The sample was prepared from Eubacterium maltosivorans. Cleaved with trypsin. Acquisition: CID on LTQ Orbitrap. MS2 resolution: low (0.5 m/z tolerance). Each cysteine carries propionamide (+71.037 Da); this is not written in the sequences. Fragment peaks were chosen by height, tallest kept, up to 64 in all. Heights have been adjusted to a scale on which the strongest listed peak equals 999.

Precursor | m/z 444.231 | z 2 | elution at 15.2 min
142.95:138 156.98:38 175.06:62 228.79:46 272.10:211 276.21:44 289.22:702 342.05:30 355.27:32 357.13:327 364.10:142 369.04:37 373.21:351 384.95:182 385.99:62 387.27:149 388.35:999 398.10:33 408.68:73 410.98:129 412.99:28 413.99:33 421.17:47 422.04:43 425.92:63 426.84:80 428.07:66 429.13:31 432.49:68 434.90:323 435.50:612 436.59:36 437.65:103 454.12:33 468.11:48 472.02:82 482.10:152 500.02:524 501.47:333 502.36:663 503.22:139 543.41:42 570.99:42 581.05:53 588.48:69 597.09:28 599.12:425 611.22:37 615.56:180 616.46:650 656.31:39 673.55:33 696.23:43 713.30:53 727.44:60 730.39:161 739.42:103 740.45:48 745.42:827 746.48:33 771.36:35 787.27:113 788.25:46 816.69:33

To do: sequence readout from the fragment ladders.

The precursor, m/z 444.231 with charge state 2+, has neutral mass 886.447 Da.

Series: y; read from: C-terminus; start: water plus a proton (19.018):
y1 175.06: +156.04 = R
y2 289.22: +114.16 = N
y3 388.35: +99.13 = V
y4 501.47: +113.12 = L/I
y5 616.46: +114.99 = D
y6 745.42: +128.96 = E
From the last y ion to the whole peptide (MH+): 142.03 = possibly A + A

The b ladder begins at 1.007 (a proton) and is read from the N-terminus:
b2 142.95: +141.94 = possibly A + A
b3 272.10: +129.15 = E
b4 387.27: +115.17 = D
b6 599.12: +211.85 = a gap that could be D + P, or L/I + V
b7 713.30: +114.18 = N
Whole peptide (MH+, less water) minus the last b ion: 156.14 = R

These singly charged ions give only part of the sequence: <141.94>EDLVNR. Each L may be isoleucine.

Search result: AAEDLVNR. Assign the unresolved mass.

AA accounts for the 141.94 gap (calc. 142.074).
The peptide's calculated mass is 886.451 Da.

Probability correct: 0.99
Fragment annotation: 142.95 b2, 175.06 y1, 272.10 b3, 289.22 y2, 373.21 y6^2, 387.27 b4, 388.35 y3, 435.50 precursor-H2O^2, 482.10 b5-H2O, 501.47 y4, 599.12 b6, 616.46 y5, 713.30 b7, 727.44 y6-H2O, 745.42 y6, 746.48 y6+i